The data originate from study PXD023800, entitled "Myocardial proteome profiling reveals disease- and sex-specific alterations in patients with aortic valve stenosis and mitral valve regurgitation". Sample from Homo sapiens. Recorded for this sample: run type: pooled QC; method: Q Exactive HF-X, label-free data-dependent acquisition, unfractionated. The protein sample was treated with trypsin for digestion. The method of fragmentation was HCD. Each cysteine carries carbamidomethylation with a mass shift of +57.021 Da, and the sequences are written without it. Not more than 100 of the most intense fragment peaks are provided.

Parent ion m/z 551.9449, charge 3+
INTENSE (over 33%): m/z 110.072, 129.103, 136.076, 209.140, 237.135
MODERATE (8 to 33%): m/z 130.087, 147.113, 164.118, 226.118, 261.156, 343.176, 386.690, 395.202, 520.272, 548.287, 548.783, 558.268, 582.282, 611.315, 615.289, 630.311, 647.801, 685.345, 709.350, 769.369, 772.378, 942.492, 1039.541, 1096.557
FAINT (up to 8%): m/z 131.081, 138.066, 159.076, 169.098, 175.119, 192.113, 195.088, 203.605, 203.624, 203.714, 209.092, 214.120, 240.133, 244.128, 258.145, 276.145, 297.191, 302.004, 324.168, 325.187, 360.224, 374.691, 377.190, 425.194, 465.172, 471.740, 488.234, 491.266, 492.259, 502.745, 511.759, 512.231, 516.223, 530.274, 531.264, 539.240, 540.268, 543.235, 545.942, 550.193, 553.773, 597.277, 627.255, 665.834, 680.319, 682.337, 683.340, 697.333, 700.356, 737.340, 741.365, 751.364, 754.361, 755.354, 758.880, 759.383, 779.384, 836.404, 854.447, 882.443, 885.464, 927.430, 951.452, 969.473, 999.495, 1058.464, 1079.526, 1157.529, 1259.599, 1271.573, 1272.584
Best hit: HVSAYGPGLSHGMVNK
How sure: 99%
Modifications: none
Molecular formula: C72H112N22O21S
Monoisotopic mass: 1652.8093 Da
Precursor error: +2.2 ppm
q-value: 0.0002
Source protein: Filamin-C (FLNC, Q14315)
Protein's organism: Homo sapiens
Residues whose order the peaks leave open: none
Ions assigned:
* 147.113 = y_1 +K
* 261.156 = y_2 +N
* 131.081 = y_2²⁺
* 360.224 = y_3 +V
* 491.266 = y_4 +M
* 548.287 = y_5 +G
* 685.345 = y_6 +H
* 343.176 = y_6²⁺
* 772.378 = y_7 +S
* 386.690 = y_7²⁺
* 885.464 = y_8 +L
* 942.492 = y_9 +G
* 471.740 = y_9²⁺
* 1039.541 = y_10 +P
* 520.272 = y_10²⁺
* 1096.557 = y_11 +G
* 548.783 = y_11²⁺
* 630.311 = y_12²⁺ +Y
* 665.834 = y_13²⁺ +A
* 709.350 = y_14²⁺ +S
* 758.880 = y_15²⁺ +V
* 237.135 = b_2 +HV
* 324.168 = b_3 +S
* 395.202 = b_4 +A
* 558.268 = b_5 +Y
* 615.289 = b_6 +G
* 769.369 = b_8 +PG
* 882.443 = b_9 +L
* 969.473 = b_10 +S
* 553.773 = b_11²⁺ +H
* 582.282 = b_12²⁺ +G
* 647.801 = b_13²⁺ +M
* 697.333 = b_14²⁺ +V
* 754.361 = b_15²⁺ +N
* 129.103 = y_1-H2O
* 130.087 = y_1-NH3
* 244.128 = y_2-NH3
* 531.264 = y_5-NH3
* 755.354 = y_7-NH3
* 511.759 = y_10-NH3²⁺
* 1079.526 = y_11-NH3
* 540.268 = y_11-NH3²⁺
* 377.190 = b_4-H2O
* 597.277 = b_6-H2O
* 751.364 = b_8-H2O
* 209.140 = a_2
* 530.274 = a_5
* 741.365 = a_8
* 854.447 = a_9
* 545.942 = parent-H2O³⁺
* 159.076 = internal SA
* 195.088 = internal HG
* 214.120 = internal VN
* 240.133 = internal VSA-H2O
* 258.145 = internal VSA
* 325.187 = internal GPGL
* 425.194 = internal HGMV
* 492.259 = internal PGLSH
* 110.072 = imm H
* 136.076 = imm Y
* 759.383 = y_15²⁺ isotope